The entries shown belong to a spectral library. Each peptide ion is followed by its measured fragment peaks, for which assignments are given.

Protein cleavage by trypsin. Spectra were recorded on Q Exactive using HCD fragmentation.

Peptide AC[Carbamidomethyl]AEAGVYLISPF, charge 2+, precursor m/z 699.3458
110.071  0.02
120.081  0.06 = imm. F
133.043  0.03 = imm. C(cam)
136.075  0.12 = imm. Y
157.097  0.13 = internal GV
166.086  0.05 = y1
175.119  0.02
185.092  0.17 = internal SP
185.109  0.02
201.087  0.02 = internal AE
201.123  0.03 = internal IS
204.080  0.03 = a2
212.102  0.04
215.047  0.03
228.136  0.02 = internal AGV
229.119  0.01
232.075  0.09 = b2
239.094  0.02
249.160  0.08 = internal YL-CO
263.138  1.00 = y2
272.123  0.02 = internal AEA
277.154  0.06 = internal YL
286.121  0.02
296.198  0.01
301.907  0.03
303.111  0.03 = b3
320.159  0.03 = internal GVY
332.158  0.01 = y3-H2O
339.166  0.02
350.171  0.26 = y3
361.117  0.05 = internal C[Carbamidomethyl]AE
392.181  0.08
397.117  0.02
398.115  0.01
398.168  0.02
428.211  0.02
432.155  0.05 = b4
433.242  0.02 = internal GVYL
477.269  0.03 = internal YLIS
489.172  0.02
497.236  0.02
502.231  0.02
503.189  0.02 = b5
504.276  0.02
530.326  0.02
557.236  0.01
560.217  0.03 = b6
588.242  0.02
591.305  0.01
631.281  0.02 = a7
659.281  0.07 = b7
664.374  0.03
704.370  0.02
723.282  0.02
751.305  0.02
793.421  0.07
794.407  0.02
804.332  0.02 = b8-H2O
822.336  0.05 = b8
892.494  0.04
893.481  0.02
935.417  0.03
1005.569  0.02
1120.591  0.03
Chance of being right: 99%